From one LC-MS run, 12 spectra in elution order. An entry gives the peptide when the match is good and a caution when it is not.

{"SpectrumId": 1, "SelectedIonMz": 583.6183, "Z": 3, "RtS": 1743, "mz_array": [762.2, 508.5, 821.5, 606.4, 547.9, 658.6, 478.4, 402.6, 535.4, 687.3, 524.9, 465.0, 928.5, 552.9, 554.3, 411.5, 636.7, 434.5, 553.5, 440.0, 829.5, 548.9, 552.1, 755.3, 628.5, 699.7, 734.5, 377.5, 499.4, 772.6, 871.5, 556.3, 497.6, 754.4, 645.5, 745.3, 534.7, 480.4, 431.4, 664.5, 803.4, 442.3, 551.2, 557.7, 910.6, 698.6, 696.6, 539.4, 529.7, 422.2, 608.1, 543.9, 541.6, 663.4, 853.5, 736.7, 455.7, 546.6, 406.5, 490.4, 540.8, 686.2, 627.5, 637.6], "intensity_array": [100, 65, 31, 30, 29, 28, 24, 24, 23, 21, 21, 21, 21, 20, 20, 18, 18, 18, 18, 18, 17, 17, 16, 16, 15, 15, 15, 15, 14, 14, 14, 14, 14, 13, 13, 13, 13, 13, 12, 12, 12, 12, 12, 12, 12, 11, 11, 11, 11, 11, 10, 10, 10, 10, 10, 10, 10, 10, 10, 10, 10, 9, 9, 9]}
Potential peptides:
  [Carbamidomethyl]-QLSEQEGVSQQTTTR, 0.35
  QLSE[Carbamidomethyl]QEGVSQQTTTR, 0.20
  QLSEQE[Carbamidomethyl]GVSQQTTTR, 0.15
The fragments leave the site open.
Precursor neutral mass: 1747.833 Da
Assigned peaks under the best match: [(411.5, "y_7(2+)"), (465.0, "b_8(2+)"), (478.4, "y_4"), (508.5, "b_9(2+)"), (606.4, "y_5"), (734.5, "y_6"), (754.4, "b_6-H2O"), (821.5, "y_7"), (829.5, "b_7"), (928.5, "b_8")]

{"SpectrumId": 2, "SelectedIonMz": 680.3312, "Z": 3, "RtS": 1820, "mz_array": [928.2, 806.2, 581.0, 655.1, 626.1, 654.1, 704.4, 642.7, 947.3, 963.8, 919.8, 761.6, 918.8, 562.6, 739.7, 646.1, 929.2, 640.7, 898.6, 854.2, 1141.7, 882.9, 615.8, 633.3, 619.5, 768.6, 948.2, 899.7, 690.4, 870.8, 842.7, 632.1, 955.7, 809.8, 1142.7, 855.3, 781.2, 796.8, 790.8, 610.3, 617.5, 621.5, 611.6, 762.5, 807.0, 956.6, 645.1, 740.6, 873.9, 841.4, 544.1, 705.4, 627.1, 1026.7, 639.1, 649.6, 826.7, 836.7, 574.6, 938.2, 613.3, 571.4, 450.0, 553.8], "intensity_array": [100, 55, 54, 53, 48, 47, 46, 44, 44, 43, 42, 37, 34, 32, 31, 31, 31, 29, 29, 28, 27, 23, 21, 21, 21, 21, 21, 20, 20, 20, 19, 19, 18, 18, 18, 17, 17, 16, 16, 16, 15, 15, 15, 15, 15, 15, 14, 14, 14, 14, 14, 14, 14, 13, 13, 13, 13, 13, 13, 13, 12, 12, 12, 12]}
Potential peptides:
  LADELRAEQD[Carbamidomethyl]HAQTQEK, 0.30
  LADELRAEQDHAQTQE[Carbamidomethyl]K, 0.30
  LADELRAEQDH[Carbamidomethyl]AQTQEK, 0.15
The fragments leave the site open.
Precursor neutral mass: 2037.972 Da
Assigned peaks under the best match: [(450.0, "b_8(2+)"), (571.4, "y_9(2+)"), (581.0, "y_14(3+)"), (633.3, "y_5"), (642.7, "y_16(3+)"), (704.4, "y_6"), (705.4, "y_6 13C"), (806.2, "y_13(2+)"), (841.4, "y_7"), (870.8, "y_14(2+)"), (898.6, "b_8"), (899.7, "b_8 13C"), (928.2, "y_15(2+)"), (947.3, "b_16(2+)"), (963.8, "y_16(2+)"), (1026.7, "b_9"), (1141.7, "y_9"), (1142.7, "y_9 13C")]

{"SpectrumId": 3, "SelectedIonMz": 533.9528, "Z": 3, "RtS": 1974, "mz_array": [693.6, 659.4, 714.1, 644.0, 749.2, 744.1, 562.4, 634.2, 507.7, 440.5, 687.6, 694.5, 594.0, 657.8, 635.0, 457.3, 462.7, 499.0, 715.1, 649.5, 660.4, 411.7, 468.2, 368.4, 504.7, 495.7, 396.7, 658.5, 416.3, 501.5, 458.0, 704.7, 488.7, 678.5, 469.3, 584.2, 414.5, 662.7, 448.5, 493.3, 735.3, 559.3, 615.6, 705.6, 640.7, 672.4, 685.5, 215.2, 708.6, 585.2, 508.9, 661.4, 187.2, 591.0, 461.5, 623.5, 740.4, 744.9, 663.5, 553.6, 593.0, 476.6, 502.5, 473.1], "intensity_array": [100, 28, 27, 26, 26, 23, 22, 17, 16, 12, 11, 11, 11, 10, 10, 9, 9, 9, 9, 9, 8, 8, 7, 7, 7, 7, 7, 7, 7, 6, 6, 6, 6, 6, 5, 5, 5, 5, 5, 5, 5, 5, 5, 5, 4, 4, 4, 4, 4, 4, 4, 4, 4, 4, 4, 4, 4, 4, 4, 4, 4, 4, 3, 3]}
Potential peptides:
  LTAQKND[Carbamidomethyl]LENQLR, 0.55
  LTAQK[Carbamidomethyl]NDLENQLR, 0.10
The fragments leave the site open.
Precursor neutral mass: 1598.837 Da
Assigned peaks under the best match: [(187.2, "a_2"), (215.2, "b_2"), (416.3, "y_3"), (594.0, "y_9(2+)"), (657.8, "y_10(2+)"), (659.4, "y_5"), (660.4, "y_5 13C"), (693.6, "y_11(2+)"), (744.1, "y_12(2+)")]

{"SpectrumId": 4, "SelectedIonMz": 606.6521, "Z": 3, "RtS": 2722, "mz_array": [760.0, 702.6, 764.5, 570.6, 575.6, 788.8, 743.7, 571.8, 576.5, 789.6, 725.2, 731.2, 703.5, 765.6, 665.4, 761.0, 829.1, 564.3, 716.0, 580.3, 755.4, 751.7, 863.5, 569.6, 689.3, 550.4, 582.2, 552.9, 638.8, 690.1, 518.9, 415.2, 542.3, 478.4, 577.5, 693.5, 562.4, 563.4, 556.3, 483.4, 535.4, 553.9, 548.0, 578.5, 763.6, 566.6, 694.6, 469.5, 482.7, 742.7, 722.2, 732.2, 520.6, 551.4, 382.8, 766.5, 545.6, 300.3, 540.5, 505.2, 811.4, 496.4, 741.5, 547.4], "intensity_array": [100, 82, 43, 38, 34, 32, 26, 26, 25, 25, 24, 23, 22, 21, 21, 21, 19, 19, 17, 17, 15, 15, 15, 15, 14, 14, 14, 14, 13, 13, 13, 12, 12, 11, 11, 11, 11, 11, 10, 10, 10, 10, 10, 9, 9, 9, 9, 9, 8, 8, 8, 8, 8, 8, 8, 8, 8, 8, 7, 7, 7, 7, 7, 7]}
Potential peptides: no reliable match
Precursor neutral mass: 1816.934 Da

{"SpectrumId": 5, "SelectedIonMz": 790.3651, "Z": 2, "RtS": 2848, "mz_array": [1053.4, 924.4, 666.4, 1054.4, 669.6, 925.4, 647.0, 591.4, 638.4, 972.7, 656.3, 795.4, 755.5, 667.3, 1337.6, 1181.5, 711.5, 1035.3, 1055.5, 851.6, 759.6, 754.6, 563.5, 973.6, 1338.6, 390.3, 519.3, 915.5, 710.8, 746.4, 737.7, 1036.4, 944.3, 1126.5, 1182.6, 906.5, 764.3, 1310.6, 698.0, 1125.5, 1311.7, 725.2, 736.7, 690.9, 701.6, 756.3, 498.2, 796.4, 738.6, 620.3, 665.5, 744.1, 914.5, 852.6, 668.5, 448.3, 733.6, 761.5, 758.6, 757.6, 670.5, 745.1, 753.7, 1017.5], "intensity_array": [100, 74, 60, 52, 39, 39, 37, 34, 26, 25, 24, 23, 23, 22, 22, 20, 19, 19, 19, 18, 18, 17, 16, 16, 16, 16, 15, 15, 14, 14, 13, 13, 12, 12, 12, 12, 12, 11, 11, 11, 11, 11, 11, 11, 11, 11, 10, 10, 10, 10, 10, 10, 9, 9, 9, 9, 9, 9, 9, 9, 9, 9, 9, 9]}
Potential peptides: unknown
Precursor neutral mass: 1578.716 Da

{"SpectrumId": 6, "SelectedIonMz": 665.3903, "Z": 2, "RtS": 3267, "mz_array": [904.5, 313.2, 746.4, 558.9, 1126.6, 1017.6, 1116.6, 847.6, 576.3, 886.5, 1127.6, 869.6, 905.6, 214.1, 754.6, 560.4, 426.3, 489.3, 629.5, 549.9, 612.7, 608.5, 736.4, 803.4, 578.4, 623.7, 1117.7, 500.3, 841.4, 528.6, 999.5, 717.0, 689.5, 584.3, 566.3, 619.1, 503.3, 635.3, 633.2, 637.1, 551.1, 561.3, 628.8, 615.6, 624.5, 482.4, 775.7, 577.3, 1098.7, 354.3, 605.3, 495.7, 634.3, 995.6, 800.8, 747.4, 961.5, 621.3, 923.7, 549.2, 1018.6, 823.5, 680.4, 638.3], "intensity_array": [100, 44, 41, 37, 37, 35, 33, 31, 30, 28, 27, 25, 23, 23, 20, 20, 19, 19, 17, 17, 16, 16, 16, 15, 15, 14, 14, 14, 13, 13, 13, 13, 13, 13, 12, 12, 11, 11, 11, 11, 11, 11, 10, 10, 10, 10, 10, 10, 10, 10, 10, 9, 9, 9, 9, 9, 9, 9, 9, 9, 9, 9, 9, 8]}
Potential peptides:
  [Carbamidomethyl]-GVVIGTGLSTAIGK, 0.75
Precursor neutral mass: 1328.766 Da
Assigned peaks: [(214.1, "b_2"), (313.2, "b_3"), (426.3, "b_4"), (489.3, "y_5"), (558.9, "y_12(2+)"), (566.3, "b_6-H2O"), (576.3, "y_6"), (577.3, "y_6 13C"), (584.3, "b_6"), (608.5, "y_13(2+)"), (689.5, "y_7"), (736.4, "b_8-H2O"), (746.4, "y_8"), (747.4, "y_8 13C"), (823.5, "b_9-H2O"), (841.4, "b_9"), (847.6, "y_9"), (886.5, "y_10-H2O"), (904.5, "y_10"), (905.6, "y_10 13C"), (995.6, "b_11-H2O"), (999.5, "y_11-H2O"), (1017.6, "y_11"), (1018.6, "y_11 13C"), (1098.7, "y_12-H2O or a_12"), (1116.6, "y_12"), (1117.7, "y_12 13C"), (1126.6, "b_12"), (1127.6, "b_12 13C")]

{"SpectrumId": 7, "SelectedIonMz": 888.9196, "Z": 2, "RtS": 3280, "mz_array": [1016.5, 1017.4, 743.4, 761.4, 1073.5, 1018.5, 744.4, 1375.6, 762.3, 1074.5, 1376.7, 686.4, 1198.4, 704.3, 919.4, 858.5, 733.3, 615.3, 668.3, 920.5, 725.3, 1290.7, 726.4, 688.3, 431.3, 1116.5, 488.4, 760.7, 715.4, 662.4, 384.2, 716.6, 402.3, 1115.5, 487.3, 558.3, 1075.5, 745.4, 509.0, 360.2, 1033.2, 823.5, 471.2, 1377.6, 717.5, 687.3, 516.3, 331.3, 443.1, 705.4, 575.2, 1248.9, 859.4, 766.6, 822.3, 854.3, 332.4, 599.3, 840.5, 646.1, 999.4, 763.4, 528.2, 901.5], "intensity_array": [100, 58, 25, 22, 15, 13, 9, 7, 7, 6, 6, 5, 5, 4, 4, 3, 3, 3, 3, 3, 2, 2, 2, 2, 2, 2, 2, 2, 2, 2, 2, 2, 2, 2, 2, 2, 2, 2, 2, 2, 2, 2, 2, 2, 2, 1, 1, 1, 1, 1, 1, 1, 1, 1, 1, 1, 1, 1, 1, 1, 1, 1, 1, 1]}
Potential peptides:
  [Carbamidomethyl]-AGSEPYVPPPSYWNR, 0.30
  AGSE[Carbamidomethyl]PYVPPPSYWNR, 0.10
The fragments leave the site open.
Precursor neutral mass: 1775.825 Da
Assigned peaks under the best match: [(384.2, "b_4-H2O"), (662.4, "b_6"), (688.3, "y_11(2+)"), (725.3, "y_5"), (733.3, "a_7"), (743.4, "b_7-H2O"), (744.4, "b_7-H2O 13C"), (761.4, "b_7"), (762.3, "b_7 13C"), (858.5, "b_8"), (859.4, "b_8 13C"), (919.4, "y_7"), (920.5, "y_7 13C"), (1016.5, "y_8"), (1017.4, "y_8 13C"), (1375.6, "y_11"), (1376.7, "y_11 13C")]

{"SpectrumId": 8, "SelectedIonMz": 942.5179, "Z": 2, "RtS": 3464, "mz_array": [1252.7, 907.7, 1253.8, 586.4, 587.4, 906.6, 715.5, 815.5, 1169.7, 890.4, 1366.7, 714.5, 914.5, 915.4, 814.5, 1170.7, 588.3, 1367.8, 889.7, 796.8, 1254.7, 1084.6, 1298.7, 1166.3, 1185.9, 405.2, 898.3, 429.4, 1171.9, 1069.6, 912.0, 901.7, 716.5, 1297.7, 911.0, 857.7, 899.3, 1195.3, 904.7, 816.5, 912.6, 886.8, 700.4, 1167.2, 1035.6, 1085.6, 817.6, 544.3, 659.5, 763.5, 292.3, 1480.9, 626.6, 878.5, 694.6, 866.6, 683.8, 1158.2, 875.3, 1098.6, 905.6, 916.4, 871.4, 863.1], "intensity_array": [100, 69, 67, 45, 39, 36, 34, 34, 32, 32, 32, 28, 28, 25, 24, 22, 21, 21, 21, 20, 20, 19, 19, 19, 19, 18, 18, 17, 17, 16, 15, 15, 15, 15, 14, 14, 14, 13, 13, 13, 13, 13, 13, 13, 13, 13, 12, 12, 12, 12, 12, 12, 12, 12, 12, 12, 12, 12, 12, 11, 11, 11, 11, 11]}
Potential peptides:
  YQILNPAGIVGVDDPK[Carbamidomethyl]K, 0.35
  YQILNPAGIVGVDD[Carbamidomethyl]PKK, 0.30
The fragments leave the site open.
Precursor neutral mass: 1883.021 Da
Assigned peaks under the best match: [(405.2, "b_3"), (429.4, "y_3"), (544.3, "y_4"), (659.5, "y_5"), (683.8, "y_13(2+)"), (796.8, "y_15(2+)"), (815.5, "y_7"), (816.5, "y_7 13C"), (914.5, "y_8"), (1069.6, "b_10"), (1084.6, "y_10"), (1085.6, "y_10 13C"), (1098.6, "a_11"), (1252.7, "y_12"), (1253.8, "y_12 13C"), (1366.7, "y_13"), (1367.8, "y_13 13C")]

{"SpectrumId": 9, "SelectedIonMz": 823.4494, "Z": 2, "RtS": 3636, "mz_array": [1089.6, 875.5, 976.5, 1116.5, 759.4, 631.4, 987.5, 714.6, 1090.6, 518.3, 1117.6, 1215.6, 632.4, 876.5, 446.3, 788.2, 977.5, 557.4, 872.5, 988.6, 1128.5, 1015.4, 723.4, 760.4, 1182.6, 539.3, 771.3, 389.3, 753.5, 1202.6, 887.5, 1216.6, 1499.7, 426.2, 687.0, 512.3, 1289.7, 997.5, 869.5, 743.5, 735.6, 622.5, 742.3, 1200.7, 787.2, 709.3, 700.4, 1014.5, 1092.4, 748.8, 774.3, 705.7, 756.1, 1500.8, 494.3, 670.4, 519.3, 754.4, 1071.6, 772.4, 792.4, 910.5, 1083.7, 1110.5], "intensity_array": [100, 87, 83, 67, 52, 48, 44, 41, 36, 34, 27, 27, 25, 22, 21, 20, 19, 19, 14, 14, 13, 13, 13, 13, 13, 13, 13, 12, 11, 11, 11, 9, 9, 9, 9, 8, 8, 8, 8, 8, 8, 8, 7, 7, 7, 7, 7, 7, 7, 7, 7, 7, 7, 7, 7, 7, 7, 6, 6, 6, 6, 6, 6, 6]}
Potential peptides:
  IDQSILTGE[Carbamidomethyl]SVSVIK, 0.70
Precursor neutral mass: 1644.884 Da
Assigned peaks: [(426.2, "b_4-H2O"), (446.3, "y_4"), (539.3, "b_5-H2O"), (557.4, "b_5"), (632.4, "y_6"), (670.4, "b_6"), (700.4, "y_13-H2O(2+)"), (709.3, "y_13(2+)"), (743.5, "a_7"), (753.5, "b_7-H2O"), (771.3, "b_7"), (772.4, "b_7 13C"), (875.5, "y_8"), (876.5, "y_8 13C"), (976.5, "y_9"), (977.5, "y_9 13C"), (997.5, "b_9-NH3"), (1014.5, "b_9"), (1071.6, "y_10-H2O"), (1083.7, "b_10-H2O"), (1089.6, "y_10"), (1090.6, "y_10 13C"), (1182.6, "b_11-H2O"), (1200.7, "b_11"), (1202.6, "y_11"), (1289.7, "y_12"), (1499.7, "b_14"), (1500.8, "b_14 13C")]

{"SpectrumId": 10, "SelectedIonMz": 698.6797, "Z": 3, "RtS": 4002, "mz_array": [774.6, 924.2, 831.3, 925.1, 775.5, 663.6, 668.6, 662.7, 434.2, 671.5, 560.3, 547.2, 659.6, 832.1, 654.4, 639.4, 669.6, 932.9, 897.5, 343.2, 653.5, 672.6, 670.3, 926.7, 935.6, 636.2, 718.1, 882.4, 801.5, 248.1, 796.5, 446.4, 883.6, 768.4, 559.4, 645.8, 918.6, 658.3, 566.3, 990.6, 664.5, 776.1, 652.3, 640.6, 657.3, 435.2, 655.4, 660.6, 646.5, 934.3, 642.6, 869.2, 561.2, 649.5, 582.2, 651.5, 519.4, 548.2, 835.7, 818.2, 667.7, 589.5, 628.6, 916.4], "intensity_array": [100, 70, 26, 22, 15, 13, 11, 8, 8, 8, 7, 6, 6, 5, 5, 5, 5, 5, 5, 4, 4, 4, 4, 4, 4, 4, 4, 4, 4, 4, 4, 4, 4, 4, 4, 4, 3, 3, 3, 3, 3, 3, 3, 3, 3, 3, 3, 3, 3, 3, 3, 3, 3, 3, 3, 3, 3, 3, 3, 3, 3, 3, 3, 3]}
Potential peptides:
  SC[Carbamidomethyl]WIPDEKE[Carbamidomethyl]GYLLGEIK, 0.25
  SC[Carbamidomethyl]WIPDE[Carbamidomethyl]KEGYLLGEIK, 0.25
  SC[Carbamidomethyl]WIPD[Carbamidomethyl]EKEGYLLGEIK, 0.15
  SC[Carbamidomethyl]WIPDEK[Carbamidomethyl]EGYLLGEIK, 0.05
The fragments leave the site open.
Precursor neutral mass: 2093.017 Da
Assigned peaks under the best match: [(248.1, "b_2"), (434.2, "b_3"), (435.2, "b_3 13C"), (446.4, "y_4"), (547.2, "b_4"), (548.2, "b_4 13C"), (559.4, "y_5"), (668.6, "y_11(2+)"), (774.6, "y_13(2+)"), (831.3, "y_14(2+)"), (835.7, "y_7"), (924.2, "y_15(2+)")]

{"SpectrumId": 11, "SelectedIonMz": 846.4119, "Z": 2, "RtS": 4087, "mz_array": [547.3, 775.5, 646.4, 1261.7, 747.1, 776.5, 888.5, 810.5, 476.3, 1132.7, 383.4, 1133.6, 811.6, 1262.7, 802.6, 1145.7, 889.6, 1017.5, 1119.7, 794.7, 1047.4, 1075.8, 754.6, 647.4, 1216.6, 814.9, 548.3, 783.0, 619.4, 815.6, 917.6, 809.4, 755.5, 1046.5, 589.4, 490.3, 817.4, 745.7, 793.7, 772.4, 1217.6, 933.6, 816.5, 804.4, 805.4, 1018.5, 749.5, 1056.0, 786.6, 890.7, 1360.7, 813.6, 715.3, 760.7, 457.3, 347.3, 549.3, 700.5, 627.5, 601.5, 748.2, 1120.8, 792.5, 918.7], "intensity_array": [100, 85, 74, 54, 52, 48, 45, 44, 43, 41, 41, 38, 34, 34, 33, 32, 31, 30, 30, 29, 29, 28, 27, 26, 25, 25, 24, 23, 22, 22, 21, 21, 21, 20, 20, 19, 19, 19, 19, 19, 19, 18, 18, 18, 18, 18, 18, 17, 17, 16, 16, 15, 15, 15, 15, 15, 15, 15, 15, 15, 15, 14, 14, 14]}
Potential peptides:
  LAFVEDELEVAED[Carbamidomethyl]R, 0.50
  LAFVEDELEVAE[Carbamidomethyl]DR, 0.25
The fragments leave the site open.
Precursor neutral mass: 1690.809 Da
Assigned peaks under the best match: [(347.3, "y_2"), (476.3, "y_3"), (547.3, "y_4"), (548.3, "y_4 13C"), (646.4, "y_5"), (754.6, "y_12(2+)"), (775.5, "y_6"), (776.5, "y_6 13C"), (804.4, "b_7"), (888.5, "y_7"), (889.6, "y_7 13C"), (917.6, "b_8"), (918.7, "b_8 13C"), (1017.5, "y_8"), (1018.5, "y_8 13C"), (1046.5, "b_9"), (1132.7, "y_9"), (1145.7, "b_10"), (1216.6, "b_11"), (1217.6, "b_11 13C"), (1261.7, "y_10"), (1262.7, "y_10 13C"), (1360.7, "y_11")]

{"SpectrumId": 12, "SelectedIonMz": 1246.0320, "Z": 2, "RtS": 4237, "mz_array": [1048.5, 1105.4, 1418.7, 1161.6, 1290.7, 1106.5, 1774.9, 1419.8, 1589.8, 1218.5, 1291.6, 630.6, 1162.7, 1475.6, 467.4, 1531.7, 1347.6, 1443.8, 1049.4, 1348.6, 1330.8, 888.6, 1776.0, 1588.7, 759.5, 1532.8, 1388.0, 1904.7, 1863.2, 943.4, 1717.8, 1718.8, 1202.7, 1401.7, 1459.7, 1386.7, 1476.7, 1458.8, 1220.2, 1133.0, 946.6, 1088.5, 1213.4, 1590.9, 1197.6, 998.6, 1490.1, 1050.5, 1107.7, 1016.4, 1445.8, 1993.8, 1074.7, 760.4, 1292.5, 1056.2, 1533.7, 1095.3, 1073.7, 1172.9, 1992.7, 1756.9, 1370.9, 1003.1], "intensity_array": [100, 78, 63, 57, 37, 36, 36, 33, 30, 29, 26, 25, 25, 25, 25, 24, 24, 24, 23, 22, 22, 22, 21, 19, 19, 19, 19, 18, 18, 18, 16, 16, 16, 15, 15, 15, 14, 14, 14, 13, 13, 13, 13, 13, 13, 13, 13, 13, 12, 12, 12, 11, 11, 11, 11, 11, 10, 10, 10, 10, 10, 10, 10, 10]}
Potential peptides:
  NLSDASEGE[Carbamidomethyl]LQEIC[Carbamidomethyl]EEYYER, 0.45
  NLSDASEGELQE[Carbamidomethyl]IC[Carbamidomethyl]EEYYER, 0.10
  NLSD[Carbamidomethyl]ASEGELQEIC[Carbamidomethyl]EEYYER, 0.05
  [Carbamidomethyl]-NLSDASEGELQEIC[Carbamidomethyl]EEYYER, 0.05
The fragments leave the site open.
Precursor neutral mass: 2490.049 Da
Assigned peaks under the best match: [(467.4, "y_3"), (630.6, "y_4"), (759.5, "y_5"), (760.4, "y_5 13C"), (888.6, "y_6"), (943.4, "b_9-NH3"), (1048.5, "y_7"), (1049.4, "y_7 13C"), (1073.7, "b_10"), (1161.6, "y_8"), (1162.7, "y_8 13C"), (1290.7, "y_9"), (1291.6, "y_9 13C"), (1330.8, "b_12"), (1401.7, "y_10-NH3"), (1418.7, "y_10"), (1419.8, "y_10 13C"), (1443.8, "b_13"), (1531.7, "y_11"), (1532.8, "y_11 13C"), (1717.8, "y_12"), (1718.8, "y_12 13C"), (1774.9, "y_13"), (1776.0, "y_13 13C")]

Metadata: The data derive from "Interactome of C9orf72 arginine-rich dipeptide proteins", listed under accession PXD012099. The sample originates from Drosophila melanogaster. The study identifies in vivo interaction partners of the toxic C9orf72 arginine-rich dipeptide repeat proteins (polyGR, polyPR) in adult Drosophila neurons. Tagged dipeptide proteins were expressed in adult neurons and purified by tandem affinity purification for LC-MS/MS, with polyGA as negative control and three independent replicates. Conditions of this sample: material: brain (adult neurons); genotype: elavGS-driven polyPR (90-100 repeats) with GSTAP tag; treatment: bait: polyPR; extract: tandem affinity purification (GSTAP). Digest: trypsin. Which instrument and fragmentation? LTQ Orbitrap Velos and CID. Fragment tolerance: 0.5 m/z.